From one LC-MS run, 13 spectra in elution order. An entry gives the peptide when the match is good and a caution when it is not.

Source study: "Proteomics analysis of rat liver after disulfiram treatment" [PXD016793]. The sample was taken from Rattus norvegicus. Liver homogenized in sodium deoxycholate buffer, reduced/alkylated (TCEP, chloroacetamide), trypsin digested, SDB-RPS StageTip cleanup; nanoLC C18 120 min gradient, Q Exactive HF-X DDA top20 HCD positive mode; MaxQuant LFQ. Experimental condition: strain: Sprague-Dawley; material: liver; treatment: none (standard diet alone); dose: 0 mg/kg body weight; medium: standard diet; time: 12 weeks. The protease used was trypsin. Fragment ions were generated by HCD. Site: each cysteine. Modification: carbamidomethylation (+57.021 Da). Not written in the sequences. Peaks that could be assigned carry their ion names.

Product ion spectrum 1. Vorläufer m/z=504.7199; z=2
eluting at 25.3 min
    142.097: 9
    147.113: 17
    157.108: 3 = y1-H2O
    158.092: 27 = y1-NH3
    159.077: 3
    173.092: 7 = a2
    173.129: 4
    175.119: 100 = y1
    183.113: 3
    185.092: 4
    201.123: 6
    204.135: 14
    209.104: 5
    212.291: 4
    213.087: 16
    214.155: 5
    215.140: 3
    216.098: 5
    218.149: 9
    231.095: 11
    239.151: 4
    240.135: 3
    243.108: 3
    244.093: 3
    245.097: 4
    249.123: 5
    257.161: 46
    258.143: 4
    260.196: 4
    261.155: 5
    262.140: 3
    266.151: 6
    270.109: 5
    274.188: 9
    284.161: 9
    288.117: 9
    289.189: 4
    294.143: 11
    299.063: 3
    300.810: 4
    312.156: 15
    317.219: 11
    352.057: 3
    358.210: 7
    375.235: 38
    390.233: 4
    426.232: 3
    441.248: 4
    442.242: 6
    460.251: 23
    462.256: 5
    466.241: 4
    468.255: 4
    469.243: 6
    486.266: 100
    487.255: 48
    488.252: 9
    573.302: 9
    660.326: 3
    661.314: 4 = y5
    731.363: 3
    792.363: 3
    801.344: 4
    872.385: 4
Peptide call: AEM(+15.99)EEVER (prob. 0.85); else something else (prob. 0.15)
Elemental formula: C39H65N11O18S
Calculated monoisotopic mass: 1007.4230 Da
Mass error: +2.3 ppm
Intensity explained: 20%

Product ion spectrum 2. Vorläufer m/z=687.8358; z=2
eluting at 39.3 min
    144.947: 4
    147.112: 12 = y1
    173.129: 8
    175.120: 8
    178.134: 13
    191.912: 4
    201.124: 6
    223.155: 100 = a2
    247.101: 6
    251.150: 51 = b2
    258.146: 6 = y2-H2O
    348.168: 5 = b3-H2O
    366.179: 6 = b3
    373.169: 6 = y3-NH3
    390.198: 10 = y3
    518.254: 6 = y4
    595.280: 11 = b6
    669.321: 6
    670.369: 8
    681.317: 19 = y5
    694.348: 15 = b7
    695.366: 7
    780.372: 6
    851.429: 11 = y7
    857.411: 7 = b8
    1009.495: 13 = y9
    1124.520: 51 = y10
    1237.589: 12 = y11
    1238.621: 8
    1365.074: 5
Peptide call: HIDSAAVYQNEK (prob. 0.99)
Elemental formula: C59H91N17O21
Calculated monoisotopic mass: 1373.6575 Da
Mass error: -0.4 ppm
Intensity explained: 79%
Protein: Aldo-keto reductase family 1, member C1 (Akr1c1, Q3MHS3)
Position in protein: 48-59

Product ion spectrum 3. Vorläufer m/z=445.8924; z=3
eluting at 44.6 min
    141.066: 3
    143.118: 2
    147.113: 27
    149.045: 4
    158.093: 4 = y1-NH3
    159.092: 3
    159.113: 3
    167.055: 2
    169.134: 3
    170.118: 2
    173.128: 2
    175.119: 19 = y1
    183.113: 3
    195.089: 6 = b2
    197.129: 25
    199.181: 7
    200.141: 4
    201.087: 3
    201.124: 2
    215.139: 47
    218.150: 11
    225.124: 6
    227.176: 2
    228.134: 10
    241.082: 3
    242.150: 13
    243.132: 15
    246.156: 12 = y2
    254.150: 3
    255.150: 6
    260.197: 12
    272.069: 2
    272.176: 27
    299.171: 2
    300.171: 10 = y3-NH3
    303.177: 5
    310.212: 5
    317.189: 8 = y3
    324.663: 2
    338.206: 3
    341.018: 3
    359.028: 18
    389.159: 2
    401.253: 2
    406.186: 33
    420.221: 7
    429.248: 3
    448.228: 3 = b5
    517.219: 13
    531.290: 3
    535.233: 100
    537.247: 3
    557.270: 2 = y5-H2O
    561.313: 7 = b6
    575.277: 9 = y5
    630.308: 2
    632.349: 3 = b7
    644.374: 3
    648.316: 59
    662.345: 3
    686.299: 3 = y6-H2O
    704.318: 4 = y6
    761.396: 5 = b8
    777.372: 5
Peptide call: GHPVGLAEEEAAR (prob. 0.99)
Elemental formula: C56H90N18O20
Calculated monoisotopic mass: 1334.6579 Da
Mass error: -1.9 ppm
Intensity explained: 15%
Protein: Trim14 protein (Trim14, B2RYH2)
Position in protein: 53-65

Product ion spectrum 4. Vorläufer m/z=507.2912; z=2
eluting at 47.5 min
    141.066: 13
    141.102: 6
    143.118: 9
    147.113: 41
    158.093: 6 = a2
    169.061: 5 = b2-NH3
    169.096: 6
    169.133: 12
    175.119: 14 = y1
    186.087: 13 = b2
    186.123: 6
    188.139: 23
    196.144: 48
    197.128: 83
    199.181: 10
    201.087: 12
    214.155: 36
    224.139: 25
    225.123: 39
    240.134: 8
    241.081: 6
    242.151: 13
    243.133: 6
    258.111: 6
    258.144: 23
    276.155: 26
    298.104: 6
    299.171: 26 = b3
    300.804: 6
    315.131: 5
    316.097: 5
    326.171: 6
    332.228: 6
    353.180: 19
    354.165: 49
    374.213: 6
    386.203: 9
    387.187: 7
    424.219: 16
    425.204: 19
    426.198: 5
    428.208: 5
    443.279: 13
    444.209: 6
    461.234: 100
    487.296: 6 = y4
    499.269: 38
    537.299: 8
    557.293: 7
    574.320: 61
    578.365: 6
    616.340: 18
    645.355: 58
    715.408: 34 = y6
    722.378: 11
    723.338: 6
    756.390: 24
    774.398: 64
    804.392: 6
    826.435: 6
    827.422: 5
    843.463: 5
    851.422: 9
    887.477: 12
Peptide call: NAILDQLAR (prob. 0.55); else QGLEVLAQR (prob. 0.05); else something else (prob. 0.40)
The evidence is split between these peptides.
Likely also present: QLEALGQEK/2 at m/z 508.27, with y1 147.11, b2 242.15, y2 276.16, y4 461.23, y5 574.32, y6 645.36, y7 774.40, y8 887.48

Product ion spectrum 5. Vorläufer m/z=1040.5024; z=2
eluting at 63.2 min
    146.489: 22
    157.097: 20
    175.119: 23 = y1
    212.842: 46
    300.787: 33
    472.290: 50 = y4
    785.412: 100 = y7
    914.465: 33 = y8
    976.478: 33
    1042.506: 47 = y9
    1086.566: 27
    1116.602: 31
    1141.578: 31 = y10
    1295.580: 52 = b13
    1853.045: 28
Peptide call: TTSPATDAGHVQEPSEPSLR (prob. 0.90)
Elemental formula: C86H138N26O34
Calculated monoisotopic mass: 2078.9869 Da
Mass error: +1.6 ppm
Intensity explained: 58%
Protein: Aminoacyl tRNA synthase complex-interacting multifunctional protein 2 (Aimp2, Q32PX2)
Position in protein: 34-53

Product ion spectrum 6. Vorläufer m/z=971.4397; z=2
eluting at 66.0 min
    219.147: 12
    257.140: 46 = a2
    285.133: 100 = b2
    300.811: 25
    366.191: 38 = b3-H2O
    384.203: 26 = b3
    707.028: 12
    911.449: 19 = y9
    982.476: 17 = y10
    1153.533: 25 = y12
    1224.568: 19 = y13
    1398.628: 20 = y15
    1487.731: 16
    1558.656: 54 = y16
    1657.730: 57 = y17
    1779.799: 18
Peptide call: HFVCSSAGNAGMATAYAAR (prob. 0.90)
Elemental formula: C81H124N26O26S2
Calculated monoisotopic mass: 1940.8622 Da
Mass error: +1.4 ppm
Intensity explained: 83%
Protein: Isoform 2 of L-serine dehydratase/L-threonine deaminase (Sds, P09367-2)
Position in protein: 59-77

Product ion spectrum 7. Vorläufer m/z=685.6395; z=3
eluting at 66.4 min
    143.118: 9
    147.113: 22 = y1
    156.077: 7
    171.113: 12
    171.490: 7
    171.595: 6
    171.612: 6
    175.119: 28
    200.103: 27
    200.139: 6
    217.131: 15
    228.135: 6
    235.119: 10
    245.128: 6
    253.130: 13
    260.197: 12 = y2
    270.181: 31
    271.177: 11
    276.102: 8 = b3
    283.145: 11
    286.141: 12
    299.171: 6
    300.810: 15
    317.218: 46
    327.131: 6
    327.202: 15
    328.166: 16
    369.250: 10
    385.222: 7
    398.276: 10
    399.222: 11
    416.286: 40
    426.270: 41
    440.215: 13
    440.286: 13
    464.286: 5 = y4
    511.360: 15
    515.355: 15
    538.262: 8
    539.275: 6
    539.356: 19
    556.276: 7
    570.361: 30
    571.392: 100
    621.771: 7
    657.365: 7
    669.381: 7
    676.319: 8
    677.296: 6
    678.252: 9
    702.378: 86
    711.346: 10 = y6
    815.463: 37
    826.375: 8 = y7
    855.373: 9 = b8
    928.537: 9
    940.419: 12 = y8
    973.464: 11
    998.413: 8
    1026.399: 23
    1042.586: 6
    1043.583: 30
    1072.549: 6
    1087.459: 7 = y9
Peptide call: GAM(+15.99)VTHQNIM(+15.99)NDCSGFIK (prob. 0.90)
Elemental formula: C84H135N25O29S3
Calculated monoisotopic mass: 2053.9020 Da
Mass error: -2.6 ppm
Intensity explained: 9%
Protein: Long-chain-fatty-acid--CoA ligase 1 (Acsl1, P18163)
Position in protein: 286-303
Likely also present: GAAQNIIPASTGAAK/2 at m/z 685.38, with b3 200.10, y8 702.38, y9 815.46, y11 1042.59

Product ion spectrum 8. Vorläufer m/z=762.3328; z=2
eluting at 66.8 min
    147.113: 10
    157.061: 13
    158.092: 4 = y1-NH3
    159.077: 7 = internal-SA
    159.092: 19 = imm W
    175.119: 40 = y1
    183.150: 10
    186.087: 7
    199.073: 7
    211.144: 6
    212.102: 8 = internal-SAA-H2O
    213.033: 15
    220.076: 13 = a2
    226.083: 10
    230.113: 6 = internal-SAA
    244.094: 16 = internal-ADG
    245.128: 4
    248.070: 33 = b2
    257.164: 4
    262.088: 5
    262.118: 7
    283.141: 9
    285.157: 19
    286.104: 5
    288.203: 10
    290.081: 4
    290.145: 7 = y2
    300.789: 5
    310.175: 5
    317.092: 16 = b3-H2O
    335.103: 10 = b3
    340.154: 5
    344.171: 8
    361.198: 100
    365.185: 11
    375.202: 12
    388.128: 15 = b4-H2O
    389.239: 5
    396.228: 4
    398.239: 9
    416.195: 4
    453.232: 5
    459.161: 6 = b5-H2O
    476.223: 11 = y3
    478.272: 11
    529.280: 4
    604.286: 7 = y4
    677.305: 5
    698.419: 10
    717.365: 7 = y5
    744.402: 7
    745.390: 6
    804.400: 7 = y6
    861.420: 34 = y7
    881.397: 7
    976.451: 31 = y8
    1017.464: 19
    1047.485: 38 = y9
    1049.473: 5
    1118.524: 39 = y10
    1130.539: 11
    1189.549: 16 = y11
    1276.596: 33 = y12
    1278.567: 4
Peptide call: SCSAAADGSLQWDR (prob. 0.99)
Elemental formula: C61H94N20O24S
Calculated monoisotopic mass: 1522.6471 Da
Mass error: +2.6 ppm
Intensity explained: 51%

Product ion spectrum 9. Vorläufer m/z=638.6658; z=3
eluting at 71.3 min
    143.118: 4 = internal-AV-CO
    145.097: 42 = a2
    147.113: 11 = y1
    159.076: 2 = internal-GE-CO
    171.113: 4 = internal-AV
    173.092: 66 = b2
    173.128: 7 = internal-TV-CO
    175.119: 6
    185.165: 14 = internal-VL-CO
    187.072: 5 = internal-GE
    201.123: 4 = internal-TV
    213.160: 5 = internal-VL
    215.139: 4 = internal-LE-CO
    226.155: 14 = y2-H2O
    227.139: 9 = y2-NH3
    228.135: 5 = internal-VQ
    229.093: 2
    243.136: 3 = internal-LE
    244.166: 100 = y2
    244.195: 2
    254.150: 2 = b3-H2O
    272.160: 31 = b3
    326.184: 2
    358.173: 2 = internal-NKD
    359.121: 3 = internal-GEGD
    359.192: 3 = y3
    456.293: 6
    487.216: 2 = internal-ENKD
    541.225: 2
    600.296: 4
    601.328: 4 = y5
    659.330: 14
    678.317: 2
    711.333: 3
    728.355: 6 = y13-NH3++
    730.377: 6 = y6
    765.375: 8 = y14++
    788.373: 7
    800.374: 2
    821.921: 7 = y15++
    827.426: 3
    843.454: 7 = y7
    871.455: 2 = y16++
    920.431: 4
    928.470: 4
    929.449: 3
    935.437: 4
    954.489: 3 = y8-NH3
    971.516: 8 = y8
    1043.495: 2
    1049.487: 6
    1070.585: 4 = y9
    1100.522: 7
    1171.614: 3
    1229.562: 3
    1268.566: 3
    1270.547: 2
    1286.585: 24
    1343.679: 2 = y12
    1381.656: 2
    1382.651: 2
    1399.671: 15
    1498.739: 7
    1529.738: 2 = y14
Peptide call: TAVLGEGDTVQLENKDPK (prob. 0.99)
Elemental formula: C81H136N22O31
Calculated monoisotopic mass: 1912.9742 Da
Mass error: +0.7 ppm
Intensity explained: 73%
Protein: Pirin (Pir, Q5M827)
Position in protein: 217-234

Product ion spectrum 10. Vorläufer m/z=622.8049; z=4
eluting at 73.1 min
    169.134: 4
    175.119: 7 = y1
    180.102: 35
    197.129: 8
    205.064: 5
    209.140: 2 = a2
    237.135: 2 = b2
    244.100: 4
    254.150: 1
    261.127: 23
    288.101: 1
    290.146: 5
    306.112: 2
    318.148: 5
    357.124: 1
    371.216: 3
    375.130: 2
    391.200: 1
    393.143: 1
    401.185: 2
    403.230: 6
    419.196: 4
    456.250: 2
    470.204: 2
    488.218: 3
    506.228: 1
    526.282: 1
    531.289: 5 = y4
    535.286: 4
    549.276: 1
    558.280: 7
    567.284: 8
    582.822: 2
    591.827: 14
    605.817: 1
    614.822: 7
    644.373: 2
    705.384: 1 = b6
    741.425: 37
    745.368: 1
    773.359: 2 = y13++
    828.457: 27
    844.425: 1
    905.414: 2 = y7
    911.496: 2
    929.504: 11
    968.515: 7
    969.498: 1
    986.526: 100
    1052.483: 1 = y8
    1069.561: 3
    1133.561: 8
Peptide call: HVHAFIHTPTGTHFCDVEQVR (prob. 0.90)
Elemental formula: C110H162N34O31S
Calculated monoisotopic mass: 2487.1866 Da
Mass error: +1.6 ppm
Intensity explained: 6%
Protein: Uricase (Uox, P09118)
Position in protein: 127-147

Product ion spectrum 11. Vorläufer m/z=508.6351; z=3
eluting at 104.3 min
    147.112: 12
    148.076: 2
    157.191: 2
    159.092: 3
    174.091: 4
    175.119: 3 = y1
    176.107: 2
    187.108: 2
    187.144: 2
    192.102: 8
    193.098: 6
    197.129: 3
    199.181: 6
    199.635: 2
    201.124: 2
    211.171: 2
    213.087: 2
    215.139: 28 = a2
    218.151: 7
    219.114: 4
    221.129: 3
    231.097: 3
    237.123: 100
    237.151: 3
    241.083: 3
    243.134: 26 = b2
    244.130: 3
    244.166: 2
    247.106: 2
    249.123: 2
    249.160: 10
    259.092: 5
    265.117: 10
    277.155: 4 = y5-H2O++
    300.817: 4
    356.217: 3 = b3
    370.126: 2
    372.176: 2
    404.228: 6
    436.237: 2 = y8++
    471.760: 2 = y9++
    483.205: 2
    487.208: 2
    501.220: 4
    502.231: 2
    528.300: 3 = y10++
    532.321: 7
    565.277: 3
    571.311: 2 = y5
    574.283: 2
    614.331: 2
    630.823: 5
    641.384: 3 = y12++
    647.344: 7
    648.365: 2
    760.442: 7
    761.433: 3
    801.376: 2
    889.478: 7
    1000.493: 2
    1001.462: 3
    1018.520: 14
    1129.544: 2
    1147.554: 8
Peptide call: LELLLAGSRPELGR (prob. 0.99)
Elemental formula: C67H118N20O20
Calculated monoisotopic mass: 1522.8831 Da
Mass error: +0.2 ppm
Intensity explained: 19%
Protein: Laforin (Epm2a, Q91XQ2)
Position in protein: 18-31
Likely also present: TYLEEELDKWAK/3 at m/z 508.92, with y1 147.11, y2 218.15, b2 265.12, y3 404.23, y4 532.32, y7 889.48, y8 1018.52, y9 1147.55

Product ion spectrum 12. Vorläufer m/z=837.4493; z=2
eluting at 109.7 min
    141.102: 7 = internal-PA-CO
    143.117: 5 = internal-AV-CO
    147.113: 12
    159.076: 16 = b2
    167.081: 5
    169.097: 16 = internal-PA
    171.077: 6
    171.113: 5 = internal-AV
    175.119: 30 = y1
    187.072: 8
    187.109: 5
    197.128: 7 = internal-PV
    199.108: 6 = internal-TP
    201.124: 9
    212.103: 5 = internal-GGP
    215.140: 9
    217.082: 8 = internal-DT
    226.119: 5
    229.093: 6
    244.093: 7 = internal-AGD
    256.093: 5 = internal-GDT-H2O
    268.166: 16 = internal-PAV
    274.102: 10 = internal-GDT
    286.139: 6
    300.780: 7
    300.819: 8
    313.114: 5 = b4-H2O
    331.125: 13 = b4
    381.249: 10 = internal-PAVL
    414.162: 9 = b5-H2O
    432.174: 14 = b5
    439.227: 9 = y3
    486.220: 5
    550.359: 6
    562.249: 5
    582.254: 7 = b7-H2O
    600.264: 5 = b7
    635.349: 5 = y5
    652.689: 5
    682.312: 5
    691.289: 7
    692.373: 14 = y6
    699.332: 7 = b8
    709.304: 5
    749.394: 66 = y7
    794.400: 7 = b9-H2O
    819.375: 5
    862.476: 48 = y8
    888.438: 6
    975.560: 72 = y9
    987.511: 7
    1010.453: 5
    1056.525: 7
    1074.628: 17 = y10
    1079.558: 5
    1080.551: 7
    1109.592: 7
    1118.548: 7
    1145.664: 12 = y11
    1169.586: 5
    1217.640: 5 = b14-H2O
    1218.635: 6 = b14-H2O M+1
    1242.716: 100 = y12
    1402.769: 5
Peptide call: SAGDTPAVLLGGPVYTR (prob. 0.99)
Elemental formula: C74H120N20O24
Calculated monoisotopic mass: 1672.8784 Da
Mass error: +3.4 ppm
Intensity explained: 75%
Protein: FERM, ARHGEF and pleckstrin domain-containing protein 2 (Farp2, D3ZFK8)
Position in protein: 854-870

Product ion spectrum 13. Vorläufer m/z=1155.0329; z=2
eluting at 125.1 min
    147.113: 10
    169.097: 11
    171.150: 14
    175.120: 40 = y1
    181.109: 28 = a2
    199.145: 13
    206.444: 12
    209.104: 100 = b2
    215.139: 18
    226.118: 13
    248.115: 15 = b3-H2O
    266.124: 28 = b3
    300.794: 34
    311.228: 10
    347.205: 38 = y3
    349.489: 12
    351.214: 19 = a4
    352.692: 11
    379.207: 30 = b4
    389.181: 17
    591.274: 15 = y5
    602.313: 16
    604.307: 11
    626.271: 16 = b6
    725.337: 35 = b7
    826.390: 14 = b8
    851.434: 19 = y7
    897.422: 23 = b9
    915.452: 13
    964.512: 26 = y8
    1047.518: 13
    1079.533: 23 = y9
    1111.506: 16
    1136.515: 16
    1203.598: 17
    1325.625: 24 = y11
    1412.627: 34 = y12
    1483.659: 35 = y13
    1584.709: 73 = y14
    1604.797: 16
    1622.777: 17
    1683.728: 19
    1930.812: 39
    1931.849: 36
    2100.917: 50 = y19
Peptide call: HAGISCVTASMDDILFEDTAR (prob. 0.99)
Elemental formula: C96H153N27O35S2
Calculated monoisotopic mass: 2308.0464 Da
Mass error: +2.1 ppm
Intensity explained: 63%
Protein: Acetyl-coenzyme A thioesterase (Acot12, Q99NB7)
Position in protein: 47-67